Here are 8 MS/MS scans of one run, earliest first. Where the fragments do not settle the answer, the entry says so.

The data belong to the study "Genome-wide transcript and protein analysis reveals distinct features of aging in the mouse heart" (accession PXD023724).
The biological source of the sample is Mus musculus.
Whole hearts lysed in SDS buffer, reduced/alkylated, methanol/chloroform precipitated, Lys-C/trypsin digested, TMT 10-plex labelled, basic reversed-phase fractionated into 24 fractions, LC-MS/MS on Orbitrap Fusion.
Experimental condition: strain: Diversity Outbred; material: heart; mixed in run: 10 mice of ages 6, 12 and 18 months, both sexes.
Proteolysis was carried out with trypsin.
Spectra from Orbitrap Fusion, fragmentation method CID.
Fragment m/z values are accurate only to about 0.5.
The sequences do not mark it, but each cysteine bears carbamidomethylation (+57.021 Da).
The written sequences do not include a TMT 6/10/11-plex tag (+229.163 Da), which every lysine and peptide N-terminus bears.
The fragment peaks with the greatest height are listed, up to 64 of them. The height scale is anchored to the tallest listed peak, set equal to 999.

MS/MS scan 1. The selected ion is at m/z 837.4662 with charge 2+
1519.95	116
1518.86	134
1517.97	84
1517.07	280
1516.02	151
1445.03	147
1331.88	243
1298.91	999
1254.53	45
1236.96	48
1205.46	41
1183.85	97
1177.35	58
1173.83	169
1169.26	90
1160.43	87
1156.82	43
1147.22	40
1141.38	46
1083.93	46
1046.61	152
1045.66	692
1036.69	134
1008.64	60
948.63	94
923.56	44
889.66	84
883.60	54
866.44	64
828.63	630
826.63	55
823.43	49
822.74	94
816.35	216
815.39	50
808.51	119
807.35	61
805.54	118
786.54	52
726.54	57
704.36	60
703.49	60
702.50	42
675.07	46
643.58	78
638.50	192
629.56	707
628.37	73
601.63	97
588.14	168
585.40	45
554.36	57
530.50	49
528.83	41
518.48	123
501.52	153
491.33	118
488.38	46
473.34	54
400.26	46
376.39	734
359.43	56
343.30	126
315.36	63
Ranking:
1. LGTQPYFFN(+0.98)K (confidence 99%)
Calculated mass: 1672.9230 Da; Precursor mass error: -3.1 ppm; Bond coverage: 9 of 9; Protein's organism: Mus musculus; Observed mass: 1672.918 Da; Order not shown by the fragments: none
Fragment annotation:
1519.95	116 ?
1518.86	134 ?
1517.97	84 ?
1517.07	280 ?
1516.02	151 ?
1445.03	147 ?
1331.88	243 y_9+
1298.91	999 b_9+
1254.53	45 ?
1236.96	48 ?
1205.46	41 ?
1183.85	97 b_8+
1177.35	58 ?
1173.83	169 y_7+
1169.26	90 ?
1160.43	87 ?
1156.82	43 y_7-NH3+
1147.22	40 ?
1141.38	46 ?
1083.93	46 ?
1046.61	152 y_6+ isotope
1045.66	692 y_6+
1036.69	134 b_7+
1008.64	60 a_7+
948.63	94 y_5+
923.56	44 ?
889.66	84 b_6+
883.60	54 ?
866.44	64 ?
828.63	630 p-H2O++
826.63	55 ?
823.43	49 ?
822.74	94 ?
816.35	216 ?
815.39	50 ?
808.51	119 ?
807.35	61 ?
805.54	118 ?
786.54	52 ?
726.54	57 b_5+
704.36	60 ?
703.49	60 ?
702.50	42 ?
675.07	46 ?
643.58	78 ?
638.50	192 y_3+
629.56	707 b_4+
628.37	73 ?
601.63	97 a_4+
588.14	168 ?
585.40	45 ?
554.36	57 ?
530.50	49 ?
528.83	41 ?
518.48	123 ?
501.52	153 b_3+
491.33	118 y_2+
488.38	46 ?
473.34	54 ?
400.26	46 b_2+
376.39	734 y_1+
359.43	56 y_1-NH3+
343.30	126 b_1+
315.36	63 a_1+

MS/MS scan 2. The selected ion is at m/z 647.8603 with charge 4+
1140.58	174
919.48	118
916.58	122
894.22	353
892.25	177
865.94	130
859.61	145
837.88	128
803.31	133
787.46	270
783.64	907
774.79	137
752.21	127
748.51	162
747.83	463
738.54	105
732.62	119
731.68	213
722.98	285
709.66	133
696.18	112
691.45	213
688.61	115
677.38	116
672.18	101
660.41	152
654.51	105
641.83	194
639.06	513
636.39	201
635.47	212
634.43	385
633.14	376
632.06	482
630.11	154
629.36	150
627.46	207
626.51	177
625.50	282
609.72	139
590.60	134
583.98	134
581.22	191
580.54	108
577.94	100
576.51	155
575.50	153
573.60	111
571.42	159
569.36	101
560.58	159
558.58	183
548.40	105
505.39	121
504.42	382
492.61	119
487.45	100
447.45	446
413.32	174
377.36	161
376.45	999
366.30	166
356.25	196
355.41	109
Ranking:
1. M(+15.99)VLAAAGGVEHQQLLDLAQK plus a sodium ion in place of a proton (+21.982 Da), site not determined (confidence 90%)
Protein's organism: Mus musculus; Observed mass: 2587.412 Da
Fragment annotation:
1140.58	174 ?
919.48	118 ?
916.58	122 b_8+
894.22	353 y_14++
892.25	177 ?
865.94	130 y_13++
859.61	145 b_7+
837.88	128 ?
803.31	133 ?
787.46	270 y_11++
783.64	907 ?
774.79	137 ?
752.21	127 ?
748.51	162 ?
747.83	463 ?
738.54	105 ?
732.62	119 b_5+ isotope
731.68	213 b_5+
722.98	285 y_10++
709.66	133 ?
696.18	112 ?
691.45	213 ?
688.61	115 y_4+
677.38	116 ?
672.18	101 ?
660.41	152 b_4+
654.51	105 ?
641.83	194 ?
639.06	513 ?
636.39	201 ?
635.47	212 ?
634.43	385 ?
633.14	376 ?
632.06	482 ?
630.11	154 ?
629.36	150 ?
627.46	207 ?
626.51	177 ?
625.50	282 ?
609.72	139 ?
590.60	134 ?
583.98	134 ?
581.22	191 ?
580.54	108 ?
577.94	100 ?
576.51	155 ?
575.50	153 y_3+
573.60	111 ?
571.42	159 ?
569.36	101 ?
560.58	159 ?
558.58	183 ?
548.40	105 ?
505.39	121 y_2+ isotope
504.42	382 y_2+
492.61	119 ?
487.45	100 y_2-NH3+
447.45	446 ?
413.32	174 ?
377.36	161 ?
376.45	999 y_1+
366.30	166 ?
356.25	196 ?
355.41	109 ?

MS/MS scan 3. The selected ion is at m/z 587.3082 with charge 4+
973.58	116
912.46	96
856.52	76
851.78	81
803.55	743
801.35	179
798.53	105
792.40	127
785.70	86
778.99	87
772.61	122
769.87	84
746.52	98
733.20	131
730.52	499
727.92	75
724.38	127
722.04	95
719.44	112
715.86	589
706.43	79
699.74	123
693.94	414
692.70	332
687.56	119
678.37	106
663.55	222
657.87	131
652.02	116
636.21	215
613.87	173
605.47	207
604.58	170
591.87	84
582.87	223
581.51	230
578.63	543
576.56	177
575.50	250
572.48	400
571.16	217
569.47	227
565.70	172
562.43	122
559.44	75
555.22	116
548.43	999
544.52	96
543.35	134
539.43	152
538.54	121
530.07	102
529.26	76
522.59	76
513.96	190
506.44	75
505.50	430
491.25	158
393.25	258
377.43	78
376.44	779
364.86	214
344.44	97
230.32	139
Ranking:
1. NFGPTGIGFGGLTQQVEK, carrying a calcium ion in place of two protons (+37.947 Da) at an undetermined site (confidence 90%)
Protein's organism: Mus musculus; Observed mass: 2345.204 Da
Fragment annotation:
973.58	116 b_8+
912.46	96 ?
856.52	76 ?
851.78	81 y_14++
803.55	743 b_6+
801.35	179 y_13++
798.53	105 ?
792.40	127 ?
785.70	86 ?
778.99	87 ?
772.61	122 y_12++
769.87	84 ?
746.52	98 b_5+
733.20	131 ?
730.52	499 ?
727.92	75 ?
724.38	127 ?
722.04	95 ?
719.44	112 ?
715.86	589 y_11++
706.43	79 ?
699.74	123 ?
693.94	414 ?
692.70	332 ?
687.56	119 y_10++
678.37	106 ?
663.55	222 ?
657.87	131 ?
652.02	116 ?
636.21	215 ?
613.87	173 y_9++
605.47	207 ?
604.58	170 ?
591.87	84 ?
582.87	223 ?
581.51	230 ?
578.63	543 ?
576.56	177 ?
575.50	250 ?
572.48	400 ?
571.16	217 ?
569.47	227 ?
565.70	172 ?
562.43	122 ?
559.44	75 ?
555.22	116 ?
548.43	999 b_3+
544.52	96 ?
543.35	134 y_2+
539.43	152 ?
538.54	121 ?
530.07	102 ?
529.26	76 ?
522.59	76 ?
513.96	190 ?
506.44	75 ?
505.50	430 ?
491.25	158 b_2+
393.25	258 ?
377.43	78 y_1+ isotope
376.44	779 y_1+
364.86	214 ?
344.44	97 b_1+
230.32	139 ?

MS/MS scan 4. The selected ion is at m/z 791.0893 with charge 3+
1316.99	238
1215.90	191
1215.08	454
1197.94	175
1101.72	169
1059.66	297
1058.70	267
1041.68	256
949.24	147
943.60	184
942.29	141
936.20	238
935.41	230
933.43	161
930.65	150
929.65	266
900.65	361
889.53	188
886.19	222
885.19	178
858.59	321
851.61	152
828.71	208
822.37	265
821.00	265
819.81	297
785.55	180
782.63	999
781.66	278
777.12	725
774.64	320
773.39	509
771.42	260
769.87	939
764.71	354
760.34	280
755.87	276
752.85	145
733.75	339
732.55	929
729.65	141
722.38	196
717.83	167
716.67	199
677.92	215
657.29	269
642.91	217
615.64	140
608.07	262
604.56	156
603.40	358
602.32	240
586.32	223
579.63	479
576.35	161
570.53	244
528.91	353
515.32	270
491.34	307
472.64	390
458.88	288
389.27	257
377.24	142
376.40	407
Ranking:
1. W(+31.99)FHPNITGVEAENLLLTR (confidence 85%)
Calculated mass: 2370.2535 Da; Precursor mass error: -3.1 ppm; Bond coverage: 8 of 17; Protein's organism: Mus musculus; Observed mass: 2370.246 Da; Order not shown by the fragments: W1-H3, P4-N5, T7-V9, L14-R18
Fragment annotation:
1316.99	238 ?
1215.90	191 ?
1215.08	454 y_11+ or b_8+
1197.94	175 ?
1101.72	169 ?
1059.66	297 ?
1058.70	267 y_9+
1041.68	256 ?
949.24	147 ?
943.60	184 b_5+
942.29	141 ?
936.20	238 ?
935.41	230 ?
933.43	161 ?
930.65	150 y_8+ isotope
929.65	266 y_8+
900.65	361 ?
889.53	188 ?
886.19	222 ?
885.19	178 ?
858.59	321 y_7+
851.61	152 ?
828.71	208 ?
822.37	265 b_12++
821.00	265 ?
819.81	297 ?
785.55	180 p-H2O+++
782.63	999 ?
781.66	278 ?
777.12	725 ?
774.64	320 ?
773.39	509 ?
771.42	260 ?
769.87	939 ?
764.71	354 ?
760.34	280 ?
755.87	276 ?
752.85	145 ?
733.75	339 ?
732.55	929 b_3+
729.65	141 y_6+
722.38	196 ?
717.83	167 ?
716.67	199 ?
677.92	215 ?
657.29	269 ?
642.91	217 ?
615.64	140 y_5+
608.07	262 y_11++ or b_8++
604.56	156 ?
603.40	358 ?
602.32	240 ?
586.32	223 ?
579.63	479 y_10++ or b_7++
576.35	161 ?
570.53	244 ?
528.91	353 b_6++
515.32	270 ?
491.34	307 ?
472.64	390 b_5++
458.88	288 ?
389.27	257 ?
377.24	142 ?
376.40	407 ?

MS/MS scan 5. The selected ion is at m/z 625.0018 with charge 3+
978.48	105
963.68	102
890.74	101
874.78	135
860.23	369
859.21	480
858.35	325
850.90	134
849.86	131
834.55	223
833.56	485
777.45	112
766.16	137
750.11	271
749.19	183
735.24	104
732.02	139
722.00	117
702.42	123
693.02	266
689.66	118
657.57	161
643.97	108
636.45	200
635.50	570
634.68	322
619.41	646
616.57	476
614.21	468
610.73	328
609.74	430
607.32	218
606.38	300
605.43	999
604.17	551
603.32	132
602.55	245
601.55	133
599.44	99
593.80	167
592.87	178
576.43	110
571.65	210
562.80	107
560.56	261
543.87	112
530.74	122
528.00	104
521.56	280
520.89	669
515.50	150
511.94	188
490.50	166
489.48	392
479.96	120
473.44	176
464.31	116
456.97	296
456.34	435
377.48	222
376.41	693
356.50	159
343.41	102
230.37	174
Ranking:
1. IFDIDEAEEAIK with a sodium ion in place of a proton (+21.982 Da); the site is not settled (confidence 90%)
Protein's organism: Mus musculus; Observed mass: 1871.984 Da
Fragment annotation:
978.48	105 ?
963.68	102 ?
890.74	101 ?
874.78	135 ?
860.23	369 ?
859.21	480 ?
858.35	325 ?
850.90	134 ?
849.86	131 ?
834.55	223 b_5+ isotope
833.56	485 b_5+
777.45	112 ?
766.16	137 y_11++
750.11	271 ?
749.19	183 ?
735.24	104 ?
732.02	139 ?
722.00	117 ?
702.42	123 ?
693.02	266 ?
689.66	118 ?
657.57	161 b_9++
643.97	108 ?
636.45	200 ?
635.50	570 ?
634.68	322 y_9++
619.41	646 p-H2O+++
616.57	476 ?
614.21	468 ?
610.73	328 ?
609.74	430 ?
607.32	218 ?
606.38	300 b_3+ isotope
605.43	999 b_3+
604.17	551 ?
603.32	132 ?
602.55	245 ?
601.55	133 ?
599.44	99 ?
593.80	167 ?
592.87	178 ?
576.43	110 ?
571.65	210 ?
562.80	107 ?
560.56	261 y_3+
543.87	112 ?
530.74	122 ?
528.00	104 ?
521.56	280 ?
520.89	669 y_7++
515.50	150 ?
511.94	188 ?
490.50	166 ?
489.48	392 y_2+
479.96	120 ?
473.44	176 ?
464.31	116 ?
456.97	296 ?
456.34	435 y_6++
377.48	222 y_1+ isotope
376.41	693 y_1+
356.50	159 y_4++
343.41	102 b_1+
230.37	174 ?

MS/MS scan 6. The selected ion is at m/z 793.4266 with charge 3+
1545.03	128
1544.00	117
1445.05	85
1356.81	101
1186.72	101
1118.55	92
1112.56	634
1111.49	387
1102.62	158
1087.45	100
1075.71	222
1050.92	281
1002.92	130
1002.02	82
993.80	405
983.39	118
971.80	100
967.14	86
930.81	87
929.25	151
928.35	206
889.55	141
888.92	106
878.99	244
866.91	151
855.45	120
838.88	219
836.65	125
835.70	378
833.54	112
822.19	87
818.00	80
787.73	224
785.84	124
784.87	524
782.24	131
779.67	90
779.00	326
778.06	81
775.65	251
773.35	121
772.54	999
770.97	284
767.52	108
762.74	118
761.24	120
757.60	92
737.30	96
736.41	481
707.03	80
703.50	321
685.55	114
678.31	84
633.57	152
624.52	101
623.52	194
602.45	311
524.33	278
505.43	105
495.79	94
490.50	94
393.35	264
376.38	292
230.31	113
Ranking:
1. YMVLVPSQLYTETPEK plus a sodium ion in place of a proton (+21.982 Da), site not determined (confidence 90%)
Observed mass: 2377.258 Da
Fragment annotation:
1545.03	128 y_11+ isotope
1544.00	117 y_11+
1445.05	85 ?
1356.81	101 ?
1186.72	101 ?
1118.55	92 y_7+
1112.56	634 ?
1111.49	387 ?
1102.62	158 ?
1087.45	100 ?
1075.71	222 ?
1050.92	281 ?
1002.92	130 ?
1002.02	82 b_15++
993.80	405 y_15++
983.39	118 ?
971.80	100 ?
967.14	86 ?
930.81	87 ?
929.25	151 ?
928.35	206 y_14++
889.55	141 ?
888.92	106 b_13++
878.99	244 ?
866.91	151 ?
855.45	120 ?
838.88	219 ?
836.65	125 b_5+ isotope
835.70	378 b_5+
833.54	112 ?
822.19	87 y_12++
818.00	80 ?
787.73	224 p-H2O+++
785.84	124 ?
784.87	524 ?
782.24	131 ?
779.67	90 ?
779.00	326 ?
778.06	81 ?
775.65	251 ?
773.35	121 ?
772.54	999 y_11++
770.97	284 ?
767.52	108 ?
762.74	118 ?
761.24	120 ?
757.60	92 ?
737.30	96 b_4+ isotope
736.41	481 b_4+
707.03	80 ?
703.50	321 y_4+
685.55	114 y_4-H2O+
678.31	84 ?
633.57	152 ?
624.52	101 b_3+ isotope
623.52	194 b_3+
602.45	311 y_3+
524.33	278 b_2+
505.43	105 y_2+
495.79	94 ?
490.50	94 ?
393.35	264 b_1+
376.38	292 y_1+
230.31	113 ?

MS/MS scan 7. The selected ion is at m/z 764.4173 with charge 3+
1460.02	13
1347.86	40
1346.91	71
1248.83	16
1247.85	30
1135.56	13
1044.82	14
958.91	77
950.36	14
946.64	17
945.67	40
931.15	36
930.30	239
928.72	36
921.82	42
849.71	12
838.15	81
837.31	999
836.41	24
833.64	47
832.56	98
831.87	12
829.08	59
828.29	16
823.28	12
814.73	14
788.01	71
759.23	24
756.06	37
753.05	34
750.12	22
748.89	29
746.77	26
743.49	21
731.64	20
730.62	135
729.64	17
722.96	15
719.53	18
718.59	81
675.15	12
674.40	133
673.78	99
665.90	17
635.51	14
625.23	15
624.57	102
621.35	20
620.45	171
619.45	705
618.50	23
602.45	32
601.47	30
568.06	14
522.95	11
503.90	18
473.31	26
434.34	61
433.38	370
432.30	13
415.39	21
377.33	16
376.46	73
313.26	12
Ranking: no peptide assigned
Observed mass: 2290.230 Da

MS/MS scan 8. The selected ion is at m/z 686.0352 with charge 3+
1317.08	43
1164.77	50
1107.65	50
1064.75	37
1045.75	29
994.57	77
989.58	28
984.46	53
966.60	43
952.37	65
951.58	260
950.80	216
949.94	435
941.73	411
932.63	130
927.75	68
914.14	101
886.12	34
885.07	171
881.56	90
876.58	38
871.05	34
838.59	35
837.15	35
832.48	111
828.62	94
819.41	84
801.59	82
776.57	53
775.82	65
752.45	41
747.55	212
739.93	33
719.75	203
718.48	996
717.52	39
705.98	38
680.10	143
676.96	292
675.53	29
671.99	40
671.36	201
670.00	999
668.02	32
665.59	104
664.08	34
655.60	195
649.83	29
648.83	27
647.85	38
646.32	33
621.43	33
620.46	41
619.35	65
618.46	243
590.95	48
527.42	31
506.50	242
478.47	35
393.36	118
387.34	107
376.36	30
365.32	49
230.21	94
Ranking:
1. YLPDTLLLEECGLLR + a sodium ion in place of a proton (+21.982 Da) (site open) (confidence 90%)
Protein's organism: Mus musculus; Observed mass: 2055.084 Da
Fragment annotation:
1317.08	43 ?
1164.77	50 ?
1107.65	50 y_9-NH3+
1064.75	37 ?
1045.75	29 b_7+
994.57	77 y_8-NH3+
989.58	28 ?
984.46	53 ?
966.60	43 ?
952.37	65 ?
951.58	260 ?
950.80	216 ?
949.94	435 ?
941.73	411 b_14++
932.63	130 b_6+
927.75	68 ?
914.14	101 ?
886.12	34 ?
885.07	171 b_13++
881.56	90 ?
876.58	38 ?
871.05	34 ?
838.59	35 ?
837.15	35 ?
832.48	111 y_14++
828.62	94 b_12++
819.41	84 b_5+ or b_12-H2O++
801.59	82 b_5-H2O+
776.57	53 ?
775.82	65 ?
752.45	41 ?
747.55	212 y_6+
739.93	33 ?
719.75	203 ?
718.48	996 b_4+
717.52	39 ?
705.98	38 ?
680.10	143 p-H2O+++
676.96	292 ?
675.53	29 ?
671.99	40 ?
671.36	201 ?
670.00	999 y_11++
668.02	32 ?
665.59	104 ?
664.08	34 ?
655.60	195 b_9++
649.83	29 ?
648.83	27 ?
647.85	38 ?
646.32	33 ?
621.43	33 ?
620.46	41 ?
619.35	65 ?
618.46	243 y_5+
590.95	48 ?
527.42	31 ?
506.50	242 y_8++ or b_2+
478.47	35 a_2+
393.36	118 b_1+
387.34	107 ?
376.36	30 ?
365.32	49 a_1+
230.21	94 ?